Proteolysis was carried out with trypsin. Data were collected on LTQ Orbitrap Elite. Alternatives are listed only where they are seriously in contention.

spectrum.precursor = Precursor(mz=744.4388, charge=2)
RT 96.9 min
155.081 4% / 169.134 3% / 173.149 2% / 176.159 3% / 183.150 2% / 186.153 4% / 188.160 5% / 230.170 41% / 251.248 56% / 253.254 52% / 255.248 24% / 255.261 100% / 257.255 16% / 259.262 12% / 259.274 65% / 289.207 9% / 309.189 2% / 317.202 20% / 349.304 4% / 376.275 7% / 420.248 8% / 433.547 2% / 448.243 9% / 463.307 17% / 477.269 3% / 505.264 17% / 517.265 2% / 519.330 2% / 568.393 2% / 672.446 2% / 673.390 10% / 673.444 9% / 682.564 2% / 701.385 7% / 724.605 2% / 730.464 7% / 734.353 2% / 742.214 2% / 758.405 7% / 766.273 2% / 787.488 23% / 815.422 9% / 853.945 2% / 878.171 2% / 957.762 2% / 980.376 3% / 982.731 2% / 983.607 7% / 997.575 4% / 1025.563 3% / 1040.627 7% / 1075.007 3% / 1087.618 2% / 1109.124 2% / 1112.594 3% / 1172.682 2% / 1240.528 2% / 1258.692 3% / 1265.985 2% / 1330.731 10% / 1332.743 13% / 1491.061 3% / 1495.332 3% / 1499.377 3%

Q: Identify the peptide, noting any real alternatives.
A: (tmt)-SMGPVGGPISK(tmt) (99%)

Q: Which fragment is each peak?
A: 230.170 is tag ion | 787.488 is y6 | 317.202 is b1 | 463.307 is y2 | 505.264 is b3 | 673.390 is a5 | 673.444 is y4 | 815.422 is b7 | 289.207 is a1 | 448.243 is b2 | 420.248 is a2 | 701.385 is b5 | 730.464 is y5 | 1040.627 is y9 | 758.405 is b6 | 983.607 is y8 | 376.275 is y1 | 997.575 is a9 | 1112.594 is b10 | 477.269 is a3 | 1025.563 is b9

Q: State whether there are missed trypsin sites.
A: No missed cleavages.